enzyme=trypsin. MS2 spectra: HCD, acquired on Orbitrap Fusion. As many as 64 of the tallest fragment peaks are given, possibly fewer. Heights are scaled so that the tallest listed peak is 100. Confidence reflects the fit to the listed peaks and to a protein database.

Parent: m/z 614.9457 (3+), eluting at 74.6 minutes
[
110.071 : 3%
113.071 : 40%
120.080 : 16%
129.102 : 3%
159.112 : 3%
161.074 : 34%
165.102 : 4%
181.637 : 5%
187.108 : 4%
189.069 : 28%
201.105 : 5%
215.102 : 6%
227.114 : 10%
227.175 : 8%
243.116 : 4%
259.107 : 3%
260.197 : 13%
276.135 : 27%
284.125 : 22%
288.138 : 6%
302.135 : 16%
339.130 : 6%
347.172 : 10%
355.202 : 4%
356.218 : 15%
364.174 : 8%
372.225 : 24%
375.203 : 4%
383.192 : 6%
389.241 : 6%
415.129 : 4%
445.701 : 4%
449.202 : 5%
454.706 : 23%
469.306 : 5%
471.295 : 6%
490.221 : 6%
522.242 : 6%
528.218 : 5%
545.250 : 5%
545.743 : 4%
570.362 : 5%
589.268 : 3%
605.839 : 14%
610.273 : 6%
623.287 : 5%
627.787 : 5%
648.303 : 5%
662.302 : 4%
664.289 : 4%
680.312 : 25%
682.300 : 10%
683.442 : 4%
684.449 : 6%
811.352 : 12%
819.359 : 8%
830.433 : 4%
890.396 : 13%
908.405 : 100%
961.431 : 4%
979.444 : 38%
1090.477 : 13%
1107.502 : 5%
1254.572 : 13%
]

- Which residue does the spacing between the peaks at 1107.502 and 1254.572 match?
  gap=147.070; residue=phenylalanine (F); residue mass=147.068

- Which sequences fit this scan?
  GMVDSVFQAPMGTGTHHA
ID confidence: 99%

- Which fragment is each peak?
  227.11 is y2; 364.17 is y3; 522.24 is y5; 623.29 is y6; 680.31 is y7; 811.35 is y8; 908.41 is y9; 454.71 is y9++; 979.44 is y10; 490.22 is y10++; 1107.50 is y11; 1254.57 is y12; 627.79 is y12++; 189.07 is b2; 288.14 is b3; 589.27 is b6; 662.30 is y7-H2O; 890.40 is y9-H2O; 445.70 is y9-H2O++; 961.43 is y10-H2O; 1090.48 is y11-NH3; 545.25 is y11-H2O++; 545.74 is y11-NH3++; 161.07 is a2; 159.11 is internal SV-CO; 187.11 is internal SV; 215.10 is internal VD; 276.14 is internal FQ; 284.13 is internal VDS-H2O; 302.14 is internal VDS; 347.17 is internal FQA; 375.20 is internal VFQ; 449.20 is internal DSVF; 110.07 is immonium H; 120.08 is immonium F

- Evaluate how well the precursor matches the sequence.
  Error in ppm: -2.0 (calculated m/z 614.9469).

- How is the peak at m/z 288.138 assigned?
  m/z 288.138 corresponds to b3, i.e. the first 3 residues (GMV), charge 1+.

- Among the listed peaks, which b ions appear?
  b2, b3 and b6.

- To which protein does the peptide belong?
  Ribulose bisphosphate carboxylase/oxygenase activase, chloroplastic (RCA, P10896), residues 90 to 107; it is shared, with other genes numbering 1.